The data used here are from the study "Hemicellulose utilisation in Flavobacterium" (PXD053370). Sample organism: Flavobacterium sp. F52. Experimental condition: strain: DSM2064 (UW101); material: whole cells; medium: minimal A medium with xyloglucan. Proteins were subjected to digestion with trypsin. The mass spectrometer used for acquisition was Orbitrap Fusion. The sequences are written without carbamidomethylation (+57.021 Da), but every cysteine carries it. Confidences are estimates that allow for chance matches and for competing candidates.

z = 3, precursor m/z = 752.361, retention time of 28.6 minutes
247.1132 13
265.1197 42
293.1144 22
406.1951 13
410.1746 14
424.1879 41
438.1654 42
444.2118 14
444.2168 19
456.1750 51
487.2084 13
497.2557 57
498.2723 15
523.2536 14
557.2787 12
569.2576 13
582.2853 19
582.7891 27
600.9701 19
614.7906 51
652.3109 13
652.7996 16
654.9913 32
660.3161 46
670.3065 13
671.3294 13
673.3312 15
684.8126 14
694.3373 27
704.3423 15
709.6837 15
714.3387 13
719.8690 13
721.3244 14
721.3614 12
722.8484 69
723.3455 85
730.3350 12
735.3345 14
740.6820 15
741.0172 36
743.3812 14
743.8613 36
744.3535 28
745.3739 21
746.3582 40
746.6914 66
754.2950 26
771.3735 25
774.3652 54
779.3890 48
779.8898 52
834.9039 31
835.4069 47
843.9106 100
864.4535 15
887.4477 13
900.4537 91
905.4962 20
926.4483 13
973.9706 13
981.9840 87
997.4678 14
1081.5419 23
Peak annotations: {"497.2557": "y4", "660.3161": "y5", "774.3652": "y6", "887.4477": "y7", "694.3373": "y11++", "722.8484": "y12++", "779.3890": "y13++", "843.9106": "y14++", "900.4537": "y15++", "981.9840": "y16++", "654.9913": "y16+++", "293.1144": "b2", "456.1750": "b3", "569.2576": "b4", "684.8126": "b11++", "714.3387": "y12-NH3++", "834.9039": "y14-H2O++", "438.1654": "b3-H2O", "265.1197": "a2", "746.3582": "parent-H2O+++", "746.6914": "parent-NH3+++", "406.1951": "int YLE", "723.3455": "y12++ 13C", "779.8898": "y13++ 13C", "835.4069": "y14-H2O++ 13C"}
Candidate: EYYLELGKEENLNYAHNR
Confidence: 99%
Calculated mass: 2254.0655 Da; Matched intensity: 61%; Bond coverage: 10 of 17